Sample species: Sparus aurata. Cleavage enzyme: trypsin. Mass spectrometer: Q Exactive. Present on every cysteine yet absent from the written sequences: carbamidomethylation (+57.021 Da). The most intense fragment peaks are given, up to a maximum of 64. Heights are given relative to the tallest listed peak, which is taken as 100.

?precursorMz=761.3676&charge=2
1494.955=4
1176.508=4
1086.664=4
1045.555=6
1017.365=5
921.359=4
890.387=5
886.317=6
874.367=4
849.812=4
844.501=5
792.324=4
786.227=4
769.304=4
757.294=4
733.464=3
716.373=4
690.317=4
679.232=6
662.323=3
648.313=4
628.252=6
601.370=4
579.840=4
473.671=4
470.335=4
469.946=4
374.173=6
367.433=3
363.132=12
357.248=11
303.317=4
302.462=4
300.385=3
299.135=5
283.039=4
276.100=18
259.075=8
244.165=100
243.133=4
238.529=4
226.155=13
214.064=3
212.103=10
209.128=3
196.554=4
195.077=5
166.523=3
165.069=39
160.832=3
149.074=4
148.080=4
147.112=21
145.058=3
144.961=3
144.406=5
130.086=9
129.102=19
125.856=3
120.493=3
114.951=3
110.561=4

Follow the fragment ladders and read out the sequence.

Precursor record: m/z 761.3676 | charge 2+ | neutral mass 1520.721 Da.

y ladder as read from the C-terminus, with water plus a proton (19.018) as the base:
y1 147.112: +128.094 = K
y2 244.165: +97.053 = P
y3 357.248: +113.083 = L/I
y4 470.335: +113.087 = L/I
y5 601.370: +131.035 = M
y ion 1045.555: +444.185 = a gap of unknown composition
What remains between the final y ion and the whole peptide (MH+)? 476.17 = a gap of unknown composition

b series, N-terminal end first, starting from the mass of a proton (1.007):
b2 276.100: +275.093 = maybe M(+15.99) + Q; order not shown
b3 363.132: +87.032 = S
b ion 679.232: +316.100 = a gap of unknown composition
b ion 792.324: +113.092 = L/I
b ion 921.359: +129.035 = E

The complement of y 1045.555 lies 114.05 from b 363.132: N
The complement of y 1045.555 lies 202.05 from b 679.232: maybe D + S; order not shown

These singly charged ions give only part of the sequence: {275.093}SN{202.05}LEMLLPK. Mass does not tell L from I, so L stands for either.

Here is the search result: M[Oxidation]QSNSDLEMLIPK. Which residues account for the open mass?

M[Oxidation]Q accounts for the 275.093 gap (calc. 275.094).
SD accounts for the 202.05 gap (calc. 202.059).
Calculated mass 1520.721 Da; observed 1520.721 Da.

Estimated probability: 0.99
Peaks accounted for: 147.112 -> y1 | 244.165 -> y2 | 357.248 -> y3 | 470.335 -> y4 | 601.370 -> y5 | 1045.555 -> y9 | 276.100 -> b2 | 363.132 -> b3 | 679.232 -> b6 | 792.324 -> b7 | 921.359 -> b8 | 129.102 -> y1-18 | 130.086 -> y1-17 | 226.155 -> y2-18 | 212.103 -> b2-64 | 259.075 -> b2-17 | 299.135 -> b3-64 | 243.133 -> int. LE | 374.173 -> int. LEM